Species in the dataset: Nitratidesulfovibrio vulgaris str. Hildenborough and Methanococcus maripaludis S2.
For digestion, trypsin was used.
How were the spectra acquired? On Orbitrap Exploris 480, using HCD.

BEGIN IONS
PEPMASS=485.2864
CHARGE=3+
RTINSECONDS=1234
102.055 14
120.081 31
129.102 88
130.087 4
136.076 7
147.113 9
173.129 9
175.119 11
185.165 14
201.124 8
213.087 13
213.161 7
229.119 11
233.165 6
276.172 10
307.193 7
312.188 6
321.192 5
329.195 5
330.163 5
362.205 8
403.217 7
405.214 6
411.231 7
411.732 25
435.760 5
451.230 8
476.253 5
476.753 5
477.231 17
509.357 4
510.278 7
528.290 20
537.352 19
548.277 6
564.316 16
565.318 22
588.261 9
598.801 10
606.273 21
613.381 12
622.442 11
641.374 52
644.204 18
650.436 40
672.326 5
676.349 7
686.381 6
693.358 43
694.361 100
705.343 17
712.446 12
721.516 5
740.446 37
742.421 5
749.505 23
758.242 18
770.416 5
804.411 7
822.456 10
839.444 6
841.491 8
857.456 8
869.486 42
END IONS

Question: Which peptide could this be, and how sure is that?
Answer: AVRPLIVVEN(+0.98)GASK
Chance of being right: 0.98

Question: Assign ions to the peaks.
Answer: 102.055 [imm(E)], 129.102 [y1-H2O], 130.087 [y1-NH3], 147.113 [y1], 362.205 [y4], 477.231 [y5], 509.357 [a5], 537.352 [b5], 564.316 [y11 2+], 588.261 [y6-H2O], 606.273 [y6], 622.442 [a6], 650.436 [b6], 705.343 [y7], 749.505 [b7], 804.411 [y8]

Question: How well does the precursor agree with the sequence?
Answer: We calculate m/z 485.2840, so the error is +5.0 ppm.

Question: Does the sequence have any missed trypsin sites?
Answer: None present.

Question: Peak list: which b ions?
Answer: b5, b6 and b7.

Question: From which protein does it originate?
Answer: DNA-directed RNA polymerase subunit beta (rpoB1, Q6LXI9, Methanococcus maripaludis), residues 60 to 73.